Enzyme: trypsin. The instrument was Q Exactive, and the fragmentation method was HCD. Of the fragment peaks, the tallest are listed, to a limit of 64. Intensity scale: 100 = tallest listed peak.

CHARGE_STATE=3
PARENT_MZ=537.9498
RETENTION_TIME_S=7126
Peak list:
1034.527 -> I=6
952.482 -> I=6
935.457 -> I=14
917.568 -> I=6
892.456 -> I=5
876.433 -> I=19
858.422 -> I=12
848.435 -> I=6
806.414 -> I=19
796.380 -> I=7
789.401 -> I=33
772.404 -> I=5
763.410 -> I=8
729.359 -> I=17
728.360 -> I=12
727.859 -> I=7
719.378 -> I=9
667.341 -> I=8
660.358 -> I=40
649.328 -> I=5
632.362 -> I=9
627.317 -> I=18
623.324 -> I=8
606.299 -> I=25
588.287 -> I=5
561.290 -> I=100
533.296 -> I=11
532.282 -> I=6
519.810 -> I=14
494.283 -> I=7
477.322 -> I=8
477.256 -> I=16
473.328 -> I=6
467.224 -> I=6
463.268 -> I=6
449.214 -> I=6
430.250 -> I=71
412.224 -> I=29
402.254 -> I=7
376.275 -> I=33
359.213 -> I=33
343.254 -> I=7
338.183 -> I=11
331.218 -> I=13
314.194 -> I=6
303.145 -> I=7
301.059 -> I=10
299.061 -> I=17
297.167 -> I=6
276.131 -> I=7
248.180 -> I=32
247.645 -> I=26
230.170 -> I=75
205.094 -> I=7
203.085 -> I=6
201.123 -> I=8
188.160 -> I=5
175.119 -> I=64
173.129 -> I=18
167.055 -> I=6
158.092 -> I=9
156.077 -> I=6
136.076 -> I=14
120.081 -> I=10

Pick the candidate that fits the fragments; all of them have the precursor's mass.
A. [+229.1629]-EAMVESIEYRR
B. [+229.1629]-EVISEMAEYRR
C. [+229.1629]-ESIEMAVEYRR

(A)

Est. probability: 99%
Ion assignments:
y1	175.119
y2	331.218
y3	494.283
y3²⁺	247.645
y4	623.324
y6²⁺	412.224
y7	952.482
y10²⁺	627.317
b1	359.213
b2	430.250
b3	561.290
b4	660.358
b5	789.401
b6	876.433
y1-NH3	158.092
y2-NH3	314.194
y3-NH3	477.256
y4-NH3	606.299
y6-NH3	806.414
y7-NH3	935.457
y8-NH3	1034.527
b6-H2O	858.422
a2	402.254
a3	533.296
a4	632.362
a6	848.435
int. SI-CO	173.129
int. SI	201.123
int. AM	203.085
int. EYR	449.214
immonium Y	136.076
cleaved tag	230.170